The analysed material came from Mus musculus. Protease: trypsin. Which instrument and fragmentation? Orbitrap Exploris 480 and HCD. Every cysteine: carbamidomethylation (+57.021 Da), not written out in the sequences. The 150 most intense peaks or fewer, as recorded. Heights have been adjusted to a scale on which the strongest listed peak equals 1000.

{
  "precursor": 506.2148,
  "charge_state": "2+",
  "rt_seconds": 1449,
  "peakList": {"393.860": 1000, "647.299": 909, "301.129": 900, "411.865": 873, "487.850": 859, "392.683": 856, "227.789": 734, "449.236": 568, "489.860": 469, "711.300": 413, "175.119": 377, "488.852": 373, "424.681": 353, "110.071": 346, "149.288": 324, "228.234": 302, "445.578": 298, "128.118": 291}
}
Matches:
- YHM[Oxidation]DHHR	0.99
Mods: oxidation on M3; Elemental formula: C42H58N16O12S; Cleavages seen: 4 of 6; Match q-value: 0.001
Fragment annotation: 175.119 is y1 | 449.236 is y3 | 711.300 is y5 | 424.681 is y6 2+ | 301.129 is b2 | 647.299 is y5-CH4SO | 392.683 is y6-CH4SO 2+ | 110.071 is H immonium